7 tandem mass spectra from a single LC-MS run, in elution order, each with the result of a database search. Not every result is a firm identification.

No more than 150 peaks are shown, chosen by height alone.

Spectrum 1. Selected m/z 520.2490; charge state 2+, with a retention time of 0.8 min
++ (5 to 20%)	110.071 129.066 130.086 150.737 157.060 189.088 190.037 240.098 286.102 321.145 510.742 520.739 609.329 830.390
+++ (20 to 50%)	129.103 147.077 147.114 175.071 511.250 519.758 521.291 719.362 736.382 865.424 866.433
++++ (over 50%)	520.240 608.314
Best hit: SSEQSSTSVK
Match confidence: 90%
Close rivals: nothing close
Modifications: none
Matched intensity: 55%
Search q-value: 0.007
Neutral mass: 1038.483 Da
Identified fragments: {"129.10": "y1-18", "130.09": "y1-17", "147.08": "a2", "147.11": "y1", "157.06": "b2-18", "175.07": "b2", "189.09": "internal-ST", "286.10": "b3-18", "511.25": "precursor-18^2", "608.31": "y6", "719.36": "y7-17", "736.38": "y7", "865.42": "y8", "866.43": "y8 iso1"}

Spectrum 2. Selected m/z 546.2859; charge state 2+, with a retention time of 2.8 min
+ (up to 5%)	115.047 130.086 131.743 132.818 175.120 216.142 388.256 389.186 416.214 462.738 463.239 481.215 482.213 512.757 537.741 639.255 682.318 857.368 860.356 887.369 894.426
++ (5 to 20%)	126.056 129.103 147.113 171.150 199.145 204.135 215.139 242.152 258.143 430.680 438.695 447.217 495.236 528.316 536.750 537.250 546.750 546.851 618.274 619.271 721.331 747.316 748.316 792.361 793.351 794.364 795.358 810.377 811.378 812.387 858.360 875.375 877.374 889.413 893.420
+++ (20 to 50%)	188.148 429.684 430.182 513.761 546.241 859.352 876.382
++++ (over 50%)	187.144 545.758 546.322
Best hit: no confident match
Neutral mass: 1090.557 Da

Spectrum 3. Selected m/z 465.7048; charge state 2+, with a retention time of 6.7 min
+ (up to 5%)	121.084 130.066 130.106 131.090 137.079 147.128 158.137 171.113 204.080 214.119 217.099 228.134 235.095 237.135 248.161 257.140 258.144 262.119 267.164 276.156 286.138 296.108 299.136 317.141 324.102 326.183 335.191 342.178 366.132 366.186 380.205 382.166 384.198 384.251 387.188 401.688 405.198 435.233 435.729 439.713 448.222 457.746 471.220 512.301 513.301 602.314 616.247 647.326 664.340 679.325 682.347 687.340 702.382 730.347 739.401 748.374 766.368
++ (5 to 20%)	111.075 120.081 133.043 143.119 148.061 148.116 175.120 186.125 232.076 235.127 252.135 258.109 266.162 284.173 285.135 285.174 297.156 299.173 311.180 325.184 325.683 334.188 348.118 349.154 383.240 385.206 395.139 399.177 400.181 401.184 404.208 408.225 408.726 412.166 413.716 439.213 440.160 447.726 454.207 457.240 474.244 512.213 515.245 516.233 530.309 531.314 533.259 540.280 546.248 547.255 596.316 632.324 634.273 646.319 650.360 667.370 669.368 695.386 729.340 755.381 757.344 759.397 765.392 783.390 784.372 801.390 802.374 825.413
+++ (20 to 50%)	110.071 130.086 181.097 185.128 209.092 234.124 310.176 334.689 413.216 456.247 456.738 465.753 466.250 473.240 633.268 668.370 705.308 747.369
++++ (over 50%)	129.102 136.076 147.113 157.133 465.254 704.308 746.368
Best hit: EPAC[+57.0215]YYK
Match confidence: 95%
Close rivals: nothing close
Modifications: carbamidomethylation on C4
Matched intensity: 30%
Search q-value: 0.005
Neutral mass: 929.395 Da
Identified fragments: {"129.10": "y1-18", "130.09": "y1-17", "130.11": "y1-18 iso1", "131.09": "y1-17 iso1", "133.04": "immonium C(cam)", "136.08": "immonium Y", "137.08": "immonium Y iso1", "147.11": "y1", "148.12": "y1 iso1", "209.09": "b2-18", "310.18": "y2", "311.18": "y2 iso1", "317.14": "y4^2", "395.14": "internal-AC[+57.0215]Y", "401.18": "y6^2", "401.69": "y6^2 iso1", "440.16": "b4-18", "473.24": "y3", "474.24": "y3 iso1", "616.25": "y4-17", "633.27": "y4", "634.27": "y4 iso1", "704.31": "y5", "705.31": "y5 iso1"}
Probably mixed in: NFHFVHK (2+, m/z 464.74): b2 262.12, y2 284.17, y3 383.24, b3 399.18, y4 530.31, b4 546.25, y5 667.37

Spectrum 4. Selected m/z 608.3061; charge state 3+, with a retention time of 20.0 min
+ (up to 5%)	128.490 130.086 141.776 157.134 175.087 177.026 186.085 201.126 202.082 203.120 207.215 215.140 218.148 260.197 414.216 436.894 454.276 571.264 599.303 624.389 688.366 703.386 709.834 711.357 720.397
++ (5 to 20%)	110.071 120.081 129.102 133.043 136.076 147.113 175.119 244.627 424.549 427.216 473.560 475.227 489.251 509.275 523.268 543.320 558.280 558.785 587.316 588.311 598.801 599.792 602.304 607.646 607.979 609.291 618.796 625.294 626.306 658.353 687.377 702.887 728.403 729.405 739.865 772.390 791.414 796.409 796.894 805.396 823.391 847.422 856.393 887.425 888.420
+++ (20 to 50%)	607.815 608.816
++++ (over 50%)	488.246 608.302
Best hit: EHSTVAPTIDNAVPSER
Match confidence: 90%
Close rivals: nothing close
Modifications: none
Matched intensity: 41%
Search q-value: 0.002
Neutral mass: 1821.896 Da
Identified fragments: {"110.07": "immonium H", "175.12": "y1", "244.63": "y4^2", "427.22": "internal-PTID", "488.25": "y4", "489.25": "y4 iso1", "587.32": "y5", "602.30": "precursor-18^3", "608.30": "precursor^3", "618.80": "b12^2", "625.29": "b6", "658.35": "y6", "772.39": "y7", "823.39": "b8", "847.42": "y16^2", "887.43": "y8"}

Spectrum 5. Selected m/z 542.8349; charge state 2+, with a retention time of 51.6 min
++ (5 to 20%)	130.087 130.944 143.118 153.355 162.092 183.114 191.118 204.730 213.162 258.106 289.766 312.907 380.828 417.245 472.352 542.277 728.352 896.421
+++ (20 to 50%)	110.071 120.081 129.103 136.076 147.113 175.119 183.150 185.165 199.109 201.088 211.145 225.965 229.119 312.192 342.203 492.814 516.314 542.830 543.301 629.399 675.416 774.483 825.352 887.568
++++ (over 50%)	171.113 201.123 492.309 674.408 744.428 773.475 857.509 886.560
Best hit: TPLVSDLLVK
Match confidence: 98%
Close rivals: nothing close
Modifications: none
Matched intensity: 44%
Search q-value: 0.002
Neutral mass: 1083.655 Da
Identified fragments: {"129.10": "y1-18", "130.09": "y1-17", "147.11": "y1", "171.11": "a2", "199.11": "b2", "312.19": "b3", "472.35": "y4", "492.31": "y9^2", "492.81": "y9^2 iso1", "674.41": "y6", "675.42": "y6 iso1", "773.48": "y7", "774.48": "y7 iso1", "886.56": "y8", "887.57": "y8 iso1"}
Probably mixed in: EVIDLVLER (2+, m/z 543.31): y1 175.12, b2 229.12, b3 342.20, y3 417.25, y4 516.31, y5 629.40, y6 744.43, y7 857.51

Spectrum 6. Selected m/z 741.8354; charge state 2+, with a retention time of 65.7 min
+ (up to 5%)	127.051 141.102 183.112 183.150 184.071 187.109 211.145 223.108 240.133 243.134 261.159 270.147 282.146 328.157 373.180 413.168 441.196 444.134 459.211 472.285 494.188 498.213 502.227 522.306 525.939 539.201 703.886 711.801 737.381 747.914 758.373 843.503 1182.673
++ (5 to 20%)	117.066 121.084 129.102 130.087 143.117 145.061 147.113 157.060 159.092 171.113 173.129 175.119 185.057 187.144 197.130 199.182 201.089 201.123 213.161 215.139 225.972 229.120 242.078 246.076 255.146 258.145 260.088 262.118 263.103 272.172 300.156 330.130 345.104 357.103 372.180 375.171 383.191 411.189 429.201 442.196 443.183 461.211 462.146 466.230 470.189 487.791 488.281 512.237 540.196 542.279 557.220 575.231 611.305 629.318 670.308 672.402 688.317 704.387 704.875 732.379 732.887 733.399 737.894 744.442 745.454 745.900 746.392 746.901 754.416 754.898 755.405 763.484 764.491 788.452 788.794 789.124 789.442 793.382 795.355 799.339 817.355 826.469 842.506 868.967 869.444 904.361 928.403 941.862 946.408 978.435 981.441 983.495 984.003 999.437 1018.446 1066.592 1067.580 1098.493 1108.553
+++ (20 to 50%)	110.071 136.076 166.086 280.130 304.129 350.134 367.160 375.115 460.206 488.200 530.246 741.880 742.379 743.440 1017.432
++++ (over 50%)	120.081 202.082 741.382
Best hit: unidentified
Neutral mass: 1481.656 Da

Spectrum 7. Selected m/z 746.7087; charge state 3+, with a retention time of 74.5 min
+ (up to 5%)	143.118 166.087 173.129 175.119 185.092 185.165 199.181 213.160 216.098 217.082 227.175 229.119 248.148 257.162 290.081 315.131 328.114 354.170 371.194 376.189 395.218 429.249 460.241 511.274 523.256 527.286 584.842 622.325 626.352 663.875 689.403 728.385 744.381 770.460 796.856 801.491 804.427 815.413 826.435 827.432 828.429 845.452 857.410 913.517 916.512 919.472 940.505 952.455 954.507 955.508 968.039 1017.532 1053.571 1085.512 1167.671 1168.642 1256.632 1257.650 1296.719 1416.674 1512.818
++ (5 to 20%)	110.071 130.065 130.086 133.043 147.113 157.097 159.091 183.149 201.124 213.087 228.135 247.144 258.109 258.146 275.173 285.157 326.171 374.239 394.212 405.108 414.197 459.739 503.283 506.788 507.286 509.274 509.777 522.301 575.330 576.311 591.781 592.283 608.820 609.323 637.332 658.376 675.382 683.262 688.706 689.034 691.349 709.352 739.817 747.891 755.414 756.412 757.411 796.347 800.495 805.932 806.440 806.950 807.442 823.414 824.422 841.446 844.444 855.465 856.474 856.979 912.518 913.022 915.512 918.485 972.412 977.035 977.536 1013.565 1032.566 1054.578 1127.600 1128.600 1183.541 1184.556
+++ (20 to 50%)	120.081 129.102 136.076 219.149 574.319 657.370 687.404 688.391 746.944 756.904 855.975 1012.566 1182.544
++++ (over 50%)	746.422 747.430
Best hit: VFFVESIC[+57.0215]EDPDIIAENIK
Match confidence: 99%
Close rivals: nothing close
Modifications: carbamidomethylation on C8
Matched intensity: 27%
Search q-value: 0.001
Neutral mass: 2237.104 Da
Identified fragments: {"120.08": "immonium F", "129.10": "y1-18", "130.09": "y1-17", "133.04": "immonium C(cam)", "147.11": "y1", "219.15": "a2", "247.14": "b2", "248.15": "b2 iso1", "315.13": "internal-AEN", "326.17": "internal-PDI", "328.11": "internal-DPD", "374.24": "y3", "376.19": "internal-FVE", "394.21": "b3", "395.22": "b3 iso1", "405.11": "internal-C[+57.0215]ED", "503.28": "y4", "506.79": "y9^2", "507.29": "y9^2 iso1", "523.26": "internal-FFVE", "574.32": "y5", "622.33": "b5", "687.40": "y6", "691.35": "b6-18", "709.35": "b6", "800.50": "y7", "804.43": "b7-18", "915.51": "y8", "916.51": "y8 iso1", "1012.57": "y9", "1013.57": "y9 iso1", "1127.60": "y10", "1128.60": "y10 iso1", "1256.63": "y11", "1416.67": "y12"}

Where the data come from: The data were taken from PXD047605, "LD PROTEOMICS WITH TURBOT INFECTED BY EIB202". Organism(s): Scophthalmus maximus. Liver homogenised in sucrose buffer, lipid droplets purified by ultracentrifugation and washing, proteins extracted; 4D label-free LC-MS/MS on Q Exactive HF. Sample conditions: material: liver lipid droplets; time: 48 hours post-injection; treatment: PBS injection (control). Proteins were digested with trypsin. Recorded with HCD fragmentation (instrument: Q Exactive HF).